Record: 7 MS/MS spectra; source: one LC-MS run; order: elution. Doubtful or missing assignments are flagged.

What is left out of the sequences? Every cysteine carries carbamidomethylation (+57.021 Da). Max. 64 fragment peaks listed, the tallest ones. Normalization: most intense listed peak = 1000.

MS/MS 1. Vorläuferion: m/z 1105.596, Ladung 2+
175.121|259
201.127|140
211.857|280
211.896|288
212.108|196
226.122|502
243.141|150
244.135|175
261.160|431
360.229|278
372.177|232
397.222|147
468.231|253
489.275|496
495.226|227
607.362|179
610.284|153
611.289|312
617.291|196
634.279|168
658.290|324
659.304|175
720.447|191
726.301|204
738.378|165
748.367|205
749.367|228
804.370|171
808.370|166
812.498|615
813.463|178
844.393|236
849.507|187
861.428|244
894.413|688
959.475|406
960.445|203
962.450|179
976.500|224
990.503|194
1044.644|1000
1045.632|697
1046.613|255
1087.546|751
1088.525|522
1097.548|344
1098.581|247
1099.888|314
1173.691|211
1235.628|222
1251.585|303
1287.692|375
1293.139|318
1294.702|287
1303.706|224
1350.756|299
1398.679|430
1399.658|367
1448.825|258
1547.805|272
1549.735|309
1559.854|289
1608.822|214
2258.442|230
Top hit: ATAFNEQVDKFFPLIEVNK (prob. 99%)
Modifications: none
Matched intensity: 27%
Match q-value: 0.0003
Protein match: Replication protein A 70 kDa DNA-binding subunit (RPA1, P27694)
Organism: Homo sapiens
Labelled peaks:
175.121|259 ?
201.127|140 ?
211.857|280 ?
211.896|288 ?
212.108|196 ?
226.122|502 b3-H2O
243.141|150 ?
244.135|175 b3
261.160|431 y2
360.229|278 y3
372.177|232 ?
397.222|147 ?
468.231|253 ?
489.275|496 y4
495.226|227 ?
607.362|179 ?
610.284|153 ?
611.289|312 ?
617.291|196 b11-H2O++
634.279|168 b6
658.290|324 ?
659.304|175 ?
720.447|191 ?
726.301|204 ?
738.378|165 ?
748.367|205 b13++
749.367|228 ?
804.370|171 ?
808.370|166 ?
812.498|615 y7
813.463|178 ?
844.393|236 b8-NH3
849.507|187 ?
861.428|244 b8
894.413|688 ?
959.475|406 ?
960.445|203 ?
962.450|179 ?
976.500|224 ?
990.503|194 ?
1044.644|1000 ?
1045.632|697 ?
1046.613|255 ?
1087.546|751 ?
1088.525|522 ?
1097.548|344 ?
1098.581|247 ?
1099.888|314 ?
1173.691|211 ?
1235.628|222 ?
1251.585|303 b11
1287.692|375 ?
1293.139|318 ?
1294.702|287 ?
1303.706|224 ?
1350.756|299 ?
1398.679|430 b12
1399.658|367 ?
1448.825|258 y12
1547.805|272 ?
1549.735|309 ?
1559.854|289 y13-NH3
1608.822|214 b14
2258.442|230 ?

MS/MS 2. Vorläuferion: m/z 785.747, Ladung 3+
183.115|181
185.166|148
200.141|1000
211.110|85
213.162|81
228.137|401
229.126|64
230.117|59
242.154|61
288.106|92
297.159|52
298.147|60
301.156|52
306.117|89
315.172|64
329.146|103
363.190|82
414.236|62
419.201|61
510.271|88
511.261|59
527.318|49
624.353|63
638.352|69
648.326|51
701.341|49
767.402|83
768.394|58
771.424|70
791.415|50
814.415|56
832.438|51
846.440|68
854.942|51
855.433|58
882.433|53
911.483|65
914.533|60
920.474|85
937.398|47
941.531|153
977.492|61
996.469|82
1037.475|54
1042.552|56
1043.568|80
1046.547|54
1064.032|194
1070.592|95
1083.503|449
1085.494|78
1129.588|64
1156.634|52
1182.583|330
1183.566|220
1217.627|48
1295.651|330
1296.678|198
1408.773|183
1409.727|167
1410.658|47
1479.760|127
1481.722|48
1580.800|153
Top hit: IAGPIGMRM[+15.9949]SPPAWVELKDDR (prob. 45%); or IAGPIGM[+15.9949]RMSPPAWVELKDDR (prob. 40%)
Same sequence; the site is what is uncertain.
Protein match: Piwi-like protein 2 (PIWIL2, Q8TC59)
Organism: Homo sapiens
Labelled peaks for the first candidate:
183.115|181 ?
185.166|148 ?
200.141|1000 ?
211.110|85 ?
213.162|81 ?
228.137|401 ?
229.126|64 ?
230.117|59 ?
242.154|61 b3
288.106|92 ?
297.159|52 ?
298.147|60 ?
301.156|52 ?
306.117|89 ?
315.172|64 y5-NH3++
329.146|103 ?
363.190|82 ?
414.236|62 ?
419.201|61 ?
510.271|88 ?
511.261|59 ?
527.318|49 ?
624.353|63 ?
638.352|69 ?
648.326|51 b13++
701.341|49 ?
767.402|83 ?
768.394|58 ?
771.424|70 ?
791.415|50 ?
814.415|56 ?
832.438|51 ?
846.440|68 b16-H2O++
854.942|51 ?
855.433|58 b16++
882.433|53 ?
911.483|65 ?
914.533|60 ?
920.474|85 ?
937.398|47 ?
941.531|153 ?
977.492|61 ?
996.469|82 ?
1037.475|54 ?
1042.552|56 ?
1043.568|80 ?
1046.547|54 ?
1064.032|194 ?
1070.592|95 ?
1083.503|449 ?
1085.494|78 ?
1129.588|64 ?
1156.634|52 ?
1182.583|330 ?
1183.566|220 ?
1217.627|48 ?
1295.651|330 b13
1296.678|198 ?
1408.773|183 ?
1409.727|167 ?
1410.658|47 ?
1479.760|127 ?
1481.722|48 b14
1580.800|153 b15

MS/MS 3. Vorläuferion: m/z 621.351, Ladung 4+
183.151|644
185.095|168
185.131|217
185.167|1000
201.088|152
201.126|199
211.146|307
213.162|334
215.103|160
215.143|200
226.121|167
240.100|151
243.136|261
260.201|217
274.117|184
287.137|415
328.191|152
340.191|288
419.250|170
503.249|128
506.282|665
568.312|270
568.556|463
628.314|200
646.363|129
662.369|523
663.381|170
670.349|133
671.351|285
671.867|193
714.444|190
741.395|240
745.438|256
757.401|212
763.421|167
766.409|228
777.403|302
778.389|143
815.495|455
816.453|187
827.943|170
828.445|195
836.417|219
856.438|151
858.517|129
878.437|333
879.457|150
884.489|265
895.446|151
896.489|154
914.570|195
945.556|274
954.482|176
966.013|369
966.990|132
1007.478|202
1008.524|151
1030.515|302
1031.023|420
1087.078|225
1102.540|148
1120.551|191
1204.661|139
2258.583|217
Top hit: VIPLEYLEAIHHLHEEWLIK (prob. 99%)
Modifications: none
Matched intensity: 30%
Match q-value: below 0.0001
Protein match: Thymidine kinase 2, mitochondrial (TK2, O00142)
Organism: Homo sapiens
Labelled peaks:
183.151|644 ?
185.095|168 ?
185.131|217 ?
185.167|1000 a2
201.088|152 ?
201.126|199 ?
211.146|307 ?
213.162|334 b2
215.103|160 ?
215.143|200 ?
226.121|167 ?
240.100|151 ?
243.136|261 ?
260.201|217 y2
274.117|184 ?
287.137|415 ?
328.191|152 ?
340.191|288 internal PLE
419.250|170 ?
503.249|128 internal PLEY
506.282|665 ?
568.312|270 ?
568.556|463 ?
628.314|200 ?
646.363|129 ?
662.369|523 ?
663.381|170 ?
670.349|133 ?
671.351|285 y10++
671.867|193 ?
714.444|190 ?
741.395|240 ?
745.438|256 ?
757.401|212 y18+++
763.421|167 y12++
766.409|228 ?
777.403|302 ?
778.389|143 ?
815.495|455 ?
816.453|187 ?
827.943|170 y13++
828.445|195 y13++ isotope
836.417|219 ?
856.438|151 ?
858.517|129 ?
878.437|333 ?
879.457|150 ?
884.489|265 y14++
895.446|151 ?
896.489|154 ?
914.570|195 ?
945.556|274 ?
954.482|176 ?
966.013|369 y15++
966.990|132 ?
1007.478|202 ?
1008.524|151 ?
1030.515|302 y16++
1031.023|420 y16++ isotope
1087.078|225 y17++
1102.540|148 ?
1120.551|191 ?
1204.661|139 y9
2258.583|217 ?

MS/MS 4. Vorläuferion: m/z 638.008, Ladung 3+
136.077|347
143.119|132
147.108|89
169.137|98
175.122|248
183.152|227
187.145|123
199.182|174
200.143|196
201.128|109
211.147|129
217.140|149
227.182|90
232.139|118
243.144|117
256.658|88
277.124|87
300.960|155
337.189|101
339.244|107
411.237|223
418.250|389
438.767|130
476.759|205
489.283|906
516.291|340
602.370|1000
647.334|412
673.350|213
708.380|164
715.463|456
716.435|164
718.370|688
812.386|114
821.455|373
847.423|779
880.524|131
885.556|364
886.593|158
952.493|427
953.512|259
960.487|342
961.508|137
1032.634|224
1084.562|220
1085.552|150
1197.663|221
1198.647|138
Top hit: KDHVLDLMLEAMNNLR (prob. 99%)
Modifications: none
Matched intensity: 34%
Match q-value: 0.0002
Protein match: Polypeptide N-acetylgalactosaminyltransferase 6 (GALNT6, Q8NCL4)
Organism: Homo sapiens
Labelled peaks:
136.077|347 ?
143.119|132 ?
147.108|89 ?
169.137|98 ?
175.122|248 y1
183.152|227 ?
187.145|123 ?
199.182|174 ?
200.143|196 ?
201.128|109 ?
211.147|129 ?
217.140|149 ?
227.182|90 ?
232.139|118 ?
243.144|117 ?
256.658|88 ?
277.124|87 ?
300.960|155 ?
337.189|101 ?
339.244|107 ?
411.237|223 b7++
418.250|389 ?
438.767|130 ?
476.759|205 b8++
489.283|906 ?
516.291|340 y4
602.370|1000 ?
647.334|412 y5
673.350|213 ?
708.380|164 b6
715.463|456 ?
716.435|164 ?
718.370|688 y6
812.386|114 ?
821.455|373 b7
847.423|779 y7
880.524|131 ?
885.556|364 ?
886.593|158 ?
952.493|427 b8
953.512|259 ?
960.487|342 y8
961.508|137 ?
1032.634|224 ?
1084.562|220 ?
1085.552|150 ?
1197.663|221 ?
1198.647|138 ?

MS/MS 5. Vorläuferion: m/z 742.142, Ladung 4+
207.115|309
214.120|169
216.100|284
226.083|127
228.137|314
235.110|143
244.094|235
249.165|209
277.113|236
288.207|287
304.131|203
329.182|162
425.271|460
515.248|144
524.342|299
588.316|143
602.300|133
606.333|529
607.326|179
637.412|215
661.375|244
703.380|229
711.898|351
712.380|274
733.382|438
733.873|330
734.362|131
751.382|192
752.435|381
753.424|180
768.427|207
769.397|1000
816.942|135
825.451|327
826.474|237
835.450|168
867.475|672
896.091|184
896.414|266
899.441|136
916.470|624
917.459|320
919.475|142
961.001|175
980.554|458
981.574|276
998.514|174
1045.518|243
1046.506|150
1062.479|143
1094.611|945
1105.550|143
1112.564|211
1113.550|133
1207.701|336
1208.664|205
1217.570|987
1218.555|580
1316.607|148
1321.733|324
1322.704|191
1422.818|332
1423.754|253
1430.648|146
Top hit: KGYGSIYFEGDVNLTNLNLDDIVHIR (prob. 99%)
Modifications: none
Matched intensity: 59%
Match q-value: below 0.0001
Protein match: Nuclear pore complex protein Nup98-Nup96 (NUP98, P52948)
Organism: Homo sapiens
Labelled peaks:
207.115|309 ?
214.120|169 internal VN
216.100|284 internal TN
226.083|127 ?
228.137|314 internal NL
235.110|143 ?
244.094|235 ?
249.165|209 ?
277.113|236 ?
288.207|287 y2
304.131|203 ?
329.182|162 ?
425.271|460 y3
515.248|144 ?
524.342|299 y4
588.316|143 b6-H2O
602.300|133 ?
606.333|529 b6
607.326|179 ?
637.412|215 y5
661.375|244 y11++
703.380|229 y12-NH3++
711.898|351 y12++
712.380|274 ?
733.382|438 ?
733.873|330 ?
734.362|131 ?
751.382|192 b7-H2O
752.435|381 y6
753.424|180 ?
768.427|207 y13++
769.397|1000 b7
816.942|135 y14-NH3++
825.451|327 y14++
826.474|237 ?
835.450|168 ?
867.475|672 y7
896.091|184 ?
896.414|266 ?
899.441|136 b8-NH3
916.470|624 b8
917.459|320 ?
919.475|142 ?
961.001|175 y17++
980.554|458 y8
981.574|276 ?
998.514|174 ?
1045.518|243 b9
1046.506|150 ?
1062.479|143 ?
1094.611|945 y9
1105.550|143 ?
1112.564|211 ?
1113.550|133 ?
1207.701|336 y10
1208.664|205 ?
1217.570|987 b11
1218.555|580 ?
1316.607|148 b12
1321.733|324 y11
1322.704|191 ?
1422.818|332 ?
1423.754|253 ?
1430.648|146 b13

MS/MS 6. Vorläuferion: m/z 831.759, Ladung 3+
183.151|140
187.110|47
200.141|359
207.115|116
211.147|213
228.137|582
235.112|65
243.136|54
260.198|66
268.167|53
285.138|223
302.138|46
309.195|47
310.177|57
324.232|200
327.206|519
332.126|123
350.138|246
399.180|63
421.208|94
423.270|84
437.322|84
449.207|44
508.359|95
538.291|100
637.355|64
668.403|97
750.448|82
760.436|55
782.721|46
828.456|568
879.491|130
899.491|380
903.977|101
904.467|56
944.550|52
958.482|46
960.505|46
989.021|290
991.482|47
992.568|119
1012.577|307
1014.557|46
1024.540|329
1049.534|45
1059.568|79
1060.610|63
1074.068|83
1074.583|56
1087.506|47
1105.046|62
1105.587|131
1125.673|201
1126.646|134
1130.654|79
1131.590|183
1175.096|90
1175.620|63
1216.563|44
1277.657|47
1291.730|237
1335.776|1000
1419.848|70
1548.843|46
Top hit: FHNLEGFLEEFADIAKEDQIK (prob. 90%)
Modifications: none
Matched intensity: 9%
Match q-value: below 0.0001
Protein match: Chromodomain-helicase-DNA-binding protein 4 (CHD4, Q14839)
Organism: Homo sapiens
Labelled peaks:
183.151|140 ?
187.110|47 ?
200.141|359 ?
207.115|116 ?
211.147|213 ?
228.137|582 ?
235.112|65 ?
243.136|54 y4-H2O++
260.198|66 y2
268.167|53 ?
285.138|223 b2
302.138|46 ?
309.195|47 ?
310.177|57 ?
324.232|200 ?
327.206|519 ?
332.126|123 ?
350.138|246 ?
399.180|63 b3
421.208|94 ?
423.270|84 ?
437.322|84 ?
449.207|44 ?
508.359|95 ?
538.291|100 ?
637.355|64 ?
668.403|97 ?
750.448|82 ?
760.436|55 ?
782.721|46 y20+++
828.456|568 ?
879.491|130 ?
899.491|380 ?
903.977|101 ?
904.467|56 ?
944.550|52 y8
958.482|46 b8
960.505|46 ?
989.021|290 ?
991.482|47 y17++
992.568|119 ?
1012.577|307 ?
1014.557|46 ?
1024.540|329 ?
1049.534|45 ?
1059.568|79 y9
1060.610|63 ?
1074.068|83 ?
1074.583|56 ?
1087.506|47 b9
1105.046|62 y19++
1105.587|131 ?
1125.673|201 ?
1126.646|134 ?
1130.654|79 ?
1131.590|183 ?
1175.096|90 ?
1175.620|63 ?
1216.563|44 b10
1277.657|47 y11
1291.730|237 ?
1335.776|1000 ?
1419.848|70 ?
1548.843|46 ?

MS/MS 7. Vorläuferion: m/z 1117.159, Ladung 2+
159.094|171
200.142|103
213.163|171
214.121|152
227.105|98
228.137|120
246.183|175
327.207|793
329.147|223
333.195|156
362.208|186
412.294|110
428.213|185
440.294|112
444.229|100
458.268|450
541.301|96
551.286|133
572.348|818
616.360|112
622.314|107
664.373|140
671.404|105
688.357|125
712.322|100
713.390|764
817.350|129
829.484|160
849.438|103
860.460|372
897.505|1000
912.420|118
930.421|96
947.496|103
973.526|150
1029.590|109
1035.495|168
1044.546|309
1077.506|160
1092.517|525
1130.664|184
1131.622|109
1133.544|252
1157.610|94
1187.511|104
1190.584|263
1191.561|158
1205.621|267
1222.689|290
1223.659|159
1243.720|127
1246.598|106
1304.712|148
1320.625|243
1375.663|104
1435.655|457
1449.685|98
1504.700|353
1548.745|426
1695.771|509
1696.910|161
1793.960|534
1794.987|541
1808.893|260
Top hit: VLNLPPENLITSISAVPISQK (prob. 90%)
Modifications: none
Matched intensity: 34%
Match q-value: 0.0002
Protein match: Probable arginine--tRNA ligase, mitochondrial (RARS2, Q5T160)
Organism: Homo sapiens
Labelled peaks:
159.094|171 ?
200.142|103 ?
213.163|171 b2
214.121|152 ?
227.105|98 ?
228.137|120 ?
246.183|175 ?
327.207|793 b3
329.147|223 ?
333.195|156 ?
362.208|186 y3
412.294|110 a4
428.213|185 ?
440.294|112 b4
444.229|100 ?
458.268|450 y4-NH3
541.301|96 ?
551.286|133 internal PPENL
572.348|818 y5
616.360|112 ?
622.314|107 ?
664.373|140 internal PPENLI
671.404|105 y6
688.357|125 ?
712.322|100 ?
713.390|764 ?
817.350|129 ?
829.484|160 y8
849.438|103 ?
860.460|372 b8-NH3
897.505|1000 y17++
912.420|118 ?
930.421|96 ?
947.496|103 ?
973.526|150 b9-NH3
1029.590|109 y10
1035.495|168 ?
1044.546|309 ?
1077.506|160 ?
1092.517|525 ?
1130.664|184 y11
1131.622|109 ?
1133.544|252 ?
1157.610|94 ?
1187.511|104 ?
1190.584|263 ?
1191.561|158 ?
1205.621|267 ?
1222.689|290 ?
1223.659|159 ?
1243.720|127 y12
1246.598|106 ?
1304.712|148 ?
1320.625|243 ?
1375.663|104 ?
1435.655|457 ?
1449.685|98 ?
1504.700|353 ?
1548.745|426 ?
1695.771|509 ?
1696.910|161 ?
1793.960|534 ?
1794.987|541 ?
1808.893|260 ?

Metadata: The biological material was derived from Homo sapiens. The sample: strain: HK-2; material: cells. The peptides result from digestion with trypsin. The measurements used Q Exactive as the mass spectrometer and HCD for fragmentation.